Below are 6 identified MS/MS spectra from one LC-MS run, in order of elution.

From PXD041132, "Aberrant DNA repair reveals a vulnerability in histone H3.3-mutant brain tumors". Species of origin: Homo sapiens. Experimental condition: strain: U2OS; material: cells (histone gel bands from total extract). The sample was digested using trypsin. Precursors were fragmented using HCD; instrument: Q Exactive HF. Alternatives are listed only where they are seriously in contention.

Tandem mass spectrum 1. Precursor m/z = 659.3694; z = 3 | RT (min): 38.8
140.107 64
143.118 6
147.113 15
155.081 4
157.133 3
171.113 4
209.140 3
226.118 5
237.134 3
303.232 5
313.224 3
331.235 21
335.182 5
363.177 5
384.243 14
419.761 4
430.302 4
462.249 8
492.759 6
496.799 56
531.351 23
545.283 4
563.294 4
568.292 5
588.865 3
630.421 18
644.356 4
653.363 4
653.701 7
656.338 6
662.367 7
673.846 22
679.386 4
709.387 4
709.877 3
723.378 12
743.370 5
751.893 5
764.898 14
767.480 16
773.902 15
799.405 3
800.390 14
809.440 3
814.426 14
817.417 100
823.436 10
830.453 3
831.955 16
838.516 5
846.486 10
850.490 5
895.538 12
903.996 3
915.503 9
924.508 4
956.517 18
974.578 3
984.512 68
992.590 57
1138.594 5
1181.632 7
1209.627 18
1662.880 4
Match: AVAREESGK[+56.0262]PGAHVTVK[+56.0262]K
Probability: 90%
Ions assigned: 147.11 (y1), 331.24 (y2), 430.30 (y3), 531.35 (y4), 630.42 (y5), 767.48 (y6), 384.24 (y6^2+), 838.52 (y7), 419.76 (y7^2+), 895.54 (y8), 992.59 (y9), 496.80 (y9^2+), 588.87 (y10^2+), 171.11 (b2), 656.34 (b6), 743.37 (b7), 800.39 (b8), 984.51 (b9), 492.76 (b9^2+), 1138.59 (b11), 1209.63 (b12), 673.85 (b13^2+), 723.38 (b14^2+), 773.90 (b15^2+), 823.44 (b16^2+), 915.50 (b17^2+), 313.22 (y2-H2O), 974.58 (y9-H2O), 764.90 (b15-H2O^2+), 814.43 (b16-H2O^2+), 143.12 (a2), 956.52 (a9), 1181.63 (a12), 653.36 (p-H2O^3+), 653.70 (p-NH3^3+), 155.08 (PG internal), 209.14 (HV-CO internal), 226.12 (PGA internal), 237.13 (HV internal), 363.18 (PGAH internal), 462.25 (PGAHV internal), 563.29 (PGAHVT internal)

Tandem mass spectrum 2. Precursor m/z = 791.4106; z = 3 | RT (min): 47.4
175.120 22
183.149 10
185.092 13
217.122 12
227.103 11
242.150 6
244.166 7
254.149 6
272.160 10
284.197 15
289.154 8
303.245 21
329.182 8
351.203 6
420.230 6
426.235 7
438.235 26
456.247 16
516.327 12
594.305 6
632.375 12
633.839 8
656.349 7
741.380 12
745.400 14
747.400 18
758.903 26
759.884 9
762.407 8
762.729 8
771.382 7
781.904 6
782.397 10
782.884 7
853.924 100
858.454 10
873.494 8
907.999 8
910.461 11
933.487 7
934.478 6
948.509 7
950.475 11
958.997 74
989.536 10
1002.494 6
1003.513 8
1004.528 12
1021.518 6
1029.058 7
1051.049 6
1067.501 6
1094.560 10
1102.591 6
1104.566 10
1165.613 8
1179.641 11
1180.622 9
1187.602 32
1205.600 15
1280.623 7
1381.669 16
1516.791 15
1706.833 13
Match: SPSK[+56.0262]PLPEVTDEYKNDVKNR
Probability: 90%
Ions assigned: 175.12 (y1), 516.33 (y4), 745.40 (y6), 873.49 (y7), 1165.61 (y9), 1280.62 (y10), 1381.67 (y11), 1706.83 (y14), 853.92 (y14^2+), 910.46 (y15^2+), 959.00 (y16^2+), 1051.05 (y17^2+), 1094.56 (y18^2+), 185.09 (b2), 456.25 (b4), 950.48 (y16-NH3^2+), 438.24 (b4-H2O), 227.10 (PE internal), 244.17 (SK[+56.0262]-CO internal), 254.15 (SK[+56.0262]-H2O internal), 272.16 (SK[+56.0262] internal)

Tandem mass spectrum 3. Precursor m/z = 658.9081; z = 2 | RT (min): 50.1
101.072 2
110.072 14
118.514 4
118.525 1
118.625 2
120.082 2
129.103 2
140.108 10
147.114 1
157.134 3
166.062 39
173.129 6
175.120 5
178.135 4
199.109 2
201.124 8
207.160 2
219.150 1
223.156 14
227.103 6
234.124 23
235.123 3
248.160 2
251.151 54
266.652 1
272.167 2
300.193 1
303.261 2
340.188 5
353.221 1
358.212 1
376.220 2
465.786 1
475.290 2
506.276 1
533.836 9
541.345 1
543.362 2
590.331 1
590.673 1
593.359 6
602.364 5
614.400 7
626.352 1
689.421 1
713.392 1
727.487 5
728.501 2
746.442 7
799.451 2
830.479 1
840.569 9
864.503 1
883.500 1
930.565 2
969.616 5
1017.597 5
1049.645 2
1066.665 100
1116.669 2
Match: IHPELLAK[+56.0262]K[+56.0262]R
Probability: 90%
Ions assigned: 175.12 (y1), 543.36 (y3), 614.40 (y4), 727.49 (y5), 840.57 (y6), 969.62 (y7), 1066.67 (y8), 533.84 (y8^2+), 602.36 (y9^2+), 251.15 (b2), 590.33 (b5), 1049.65 (y8-NH3), 593.36 (y9-H2O^2+), 223.16 (a2), 199.11 (PE-CO internal), 227.10 (PE internal), 340.19 (PEL internal), 110.07 (imm. H)

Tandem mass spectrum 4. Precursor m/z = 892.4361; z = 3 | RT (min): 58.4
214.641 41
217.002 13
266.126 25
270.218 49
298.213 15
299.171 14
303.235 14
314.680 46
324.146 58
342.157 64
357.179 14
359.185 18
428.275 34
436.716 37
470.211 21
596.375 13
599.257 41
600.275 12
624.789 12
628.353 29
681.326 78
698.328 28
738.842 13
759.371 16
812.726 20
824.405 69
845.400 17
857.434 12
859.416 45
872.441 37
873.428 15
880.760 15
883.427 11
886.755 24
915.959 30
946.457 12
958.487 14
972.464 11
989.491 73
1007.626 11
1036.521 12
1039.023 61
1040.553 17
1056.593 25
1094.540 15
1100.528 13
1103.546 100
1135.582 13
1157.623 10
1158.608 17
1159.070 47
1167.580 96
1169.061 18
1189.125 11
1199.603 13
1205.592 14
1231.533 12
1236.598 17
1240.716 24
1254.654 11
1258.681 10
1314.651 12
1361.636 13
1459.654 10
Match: GFHQEVFLGK[+56.0262]DLGGFDEDAEPRR
Probability: 90%
Ions assigned: 428.28 (y3), 214.64 (y3^2+), 628.35 (y5), 314.68 (y5^2+), 436.72 (y7^2+), 624.79 (y11^2+), 1361.64 (y12), 681.33 (y12^2+), 738.84 (y13^2+), 859.42 (y15^2+), 915.96 (y16^2+), 989.49 (y17^2+), 1039.02 (y18^2+), 1103.55 (y19^2+), 1167.58 (y20^2+), 824.41 (y21^3+), 873.43 (y22^3+), 342.16 (b3), 470.21 (b4), 599.26 (b5), 698.33 (b6), 845.40 (b7), 958.49 (b8), 1314.65 (b11), 1231.53 (y11-NH3), 1459.65 (y13-NH3), 1094.54 (y19-H2O^2+), 1159.07 (y20-NH3^2+), 324.15 (b3-H2O), 886.76 (p-NH3^3+), 266.13 (HQ internal), 357.18 (QEV internal)

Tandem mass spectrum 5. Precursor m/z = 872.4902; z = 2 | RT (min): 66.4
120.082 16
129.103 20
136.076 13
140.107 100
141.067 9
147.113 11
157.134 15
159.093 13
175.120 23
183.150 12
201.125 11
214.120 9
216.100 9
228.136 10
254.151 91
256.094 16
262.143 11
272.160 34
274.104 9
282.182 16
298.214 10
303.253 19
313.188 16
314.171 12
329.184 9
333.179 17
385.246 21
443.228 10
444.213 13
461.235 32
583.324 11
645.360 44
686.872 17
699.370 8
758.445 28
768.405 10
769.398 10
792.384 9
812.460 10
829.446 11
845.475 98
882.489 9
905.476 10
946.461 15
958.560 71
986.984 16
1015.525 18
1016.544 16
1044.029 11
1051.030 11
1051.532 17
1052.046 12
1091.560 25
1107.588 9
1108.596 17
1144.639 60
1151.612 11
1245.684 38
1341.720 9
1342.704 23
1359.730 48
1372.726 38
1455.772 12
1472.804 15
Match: ASILNTWISLK[+56.0262]QADK
Probability: 90%
Ions assigned: 147.11 (y1), 262.14 (y2), 333.18 (y3), 461.24 (y4), 645.36 (y5), 758.45 (y6), 845.48 (y7), 958.56 (y8), 1144.64 (y9), 1245.68 (y10), 1359.73 (y11), 1472.80 (y12), 272.16 (b3), 385.25 (b4), 129.10 (y1-H2O), 443.23 (y4-H2O), 444.21 (y4-NH3), 1341.72 (y11-H2O), 1342.70 (y11-NH3), 1455.77 (y12-NH3), 141.07 (b2-H2O), 254.15 (b3-H2O), 768.41 (b7-H2O), 769.40 (b7-NH3), 882.49 (b8-NH3), 201.13 (SI internal), 216.10 (NT internal), 228.14 (LN internal), 298.21 (LK[+56.0262] internal), 313.19 (K[+56.0262]Q internal), 329.18 (LNT internal), 159.09 (imm. W)

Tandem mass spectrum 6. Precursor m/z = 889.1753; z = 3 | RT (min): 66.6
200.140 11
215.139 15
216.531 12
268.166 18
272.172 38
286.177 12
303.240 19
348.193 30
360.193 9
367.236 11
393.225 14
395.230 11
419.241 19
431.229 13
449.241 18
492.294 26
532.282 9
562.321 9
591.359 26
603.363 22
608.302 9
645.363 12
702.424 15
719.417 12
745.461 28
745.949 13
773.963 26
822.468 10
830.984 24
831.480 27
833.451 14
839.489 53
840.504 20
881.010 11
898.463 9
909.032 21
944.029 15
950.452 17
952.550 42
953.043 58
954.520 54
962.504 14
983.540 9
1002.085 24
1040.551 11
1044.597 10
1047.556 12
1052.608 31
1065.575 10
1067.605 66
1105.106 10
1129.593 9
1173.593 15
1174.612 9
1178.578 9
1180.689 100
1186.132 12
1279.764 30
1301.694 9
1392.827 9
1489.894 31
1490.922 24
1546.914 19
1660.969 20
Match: LTYK[+56.0262]TVSGVNGPLVILDHVK[+56.0262]FPR
Probability: 90%
Ions assigned: 272.17 (y2), 419.24 (y3), 603.36 (y4), 702.42 (y5), 839.49 (y6), 954.52 (y7), 1067.61 (y8), 1180.69 (y9), 1279.76 (y10), 1392.83 (y11), 1489.89 (y12), 745.46 (y12^2+), 1546.91 (y13), 773.96 (y13^2+), 1660.97 (y14), 830.98 (y14^2+), 909.03 (y16^2+), 952.55 (y17^2+), 1002.09 (y18^2+), 1052.61 (y19^2+), 215.14 (b2), 562.32 (b4), 822.47 (y6-NH3), 944.03 (y17-NH3^2+), 360.19 (b3-H2O), 645.36 (b5-H2O), 268.17 (GPL internal), 286.18 (K[+56.0262]T internal), 348.19 (YK[+56.0262] internal), 367.24 (GPLV internal), 431.23 (TYK[+56.0262]-H2O internal), 449.24 (TYK[+56.0262] internal), 831.48 (y14^2+ 13C), 953.04 (y17^2+ 13C)